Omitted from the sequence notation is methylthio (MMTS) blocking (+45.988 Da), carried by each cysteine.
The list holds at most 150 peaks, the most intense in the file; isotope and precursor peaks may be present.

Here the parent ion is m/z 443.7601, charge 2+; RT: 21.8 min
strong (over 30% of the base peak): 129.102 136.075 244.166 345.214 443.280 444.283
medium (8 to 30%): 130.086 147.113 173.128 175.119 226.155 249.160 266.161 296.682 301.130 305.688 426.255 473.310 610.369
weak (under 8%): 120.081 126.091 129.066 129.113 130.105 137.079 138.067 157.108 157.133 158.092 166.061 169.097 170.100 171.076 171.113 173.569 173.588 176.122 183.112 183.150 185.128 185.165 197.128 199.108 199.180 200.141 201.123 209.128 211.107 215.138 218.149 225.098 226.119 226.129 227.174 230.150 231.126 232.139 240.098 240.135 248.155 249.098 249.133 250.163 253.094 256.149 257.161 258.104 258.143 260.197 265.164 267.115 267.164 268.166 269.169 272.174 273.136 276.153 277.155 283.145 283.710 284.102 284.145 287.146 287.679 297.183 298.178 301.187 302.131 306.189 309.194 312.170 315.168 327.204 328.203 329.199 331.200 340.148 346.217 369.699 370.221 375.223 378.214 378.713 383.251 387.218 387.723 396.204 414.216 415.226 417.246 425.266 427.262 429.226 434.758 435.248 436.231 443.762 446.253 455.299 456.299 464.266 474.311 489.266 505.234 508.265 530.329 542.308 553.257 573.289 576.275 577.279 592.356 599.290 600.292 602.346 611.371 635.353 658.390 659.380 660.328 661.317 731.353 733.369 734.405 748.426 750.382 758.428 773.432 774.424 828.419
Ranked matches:
* LYHKPTK (almost certain)
Calculated monoisotopic mass: 885.5072 Da
Precursor mass error: -1.8 ppm
Matched intensity: 35%
Backbone bonds with an ion: 5 of 6
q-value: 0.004
Termini: one end was not made by the enzyme
Assignments: 147.113 y1 +K, 345.214 y3 +PT, 473.310 y4 +K, 610.369 y5 +H, 305.688 y5²⁺, 773.432 y6 +Y, 387.218 y6²⁺, 277.155 b2 +LY, 414.216 b3 +H, 542.308 b4 +K, 129.102 y1-H2O, 130.086 y1-NH3, 230.150 y2-H2O, 327.204 y3-H2O, 455.299 y4-H2O, 592.356 y5-H2O, 296.682 y5-H2O²⁺, 378.214 y6-H2O²⁺, 396.204 b3-H2O, 249.160 a2, 434.758 precursor-H2O²⁺, 435.248 precursor-NH3²⁺, 443.762 precursor²⁺, 429.226 int(YHK), 464.266 int(HKPT), 136.075 Y immonium, 130.105 y1-H2O iso1, 137.079 Y immonium iso1, 250.163 a2 iso1, 297.183 y5-H2O²⁺ iso1, 306.189 y5²⁺ iso1, 346.217 y3 iso1, 387.723 y6²⁺ iso1, 456.299 y4-H2O iso1, 474.311 y4 iso1, 611.371 y5 iso1

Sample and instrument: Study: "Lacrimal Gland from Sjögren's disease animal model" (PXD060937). The sample was taken from Mus musculus. The proteins were cleaved with trypsin. Spectra from Orbitrap Fusion ETD, fragmentation method HCD.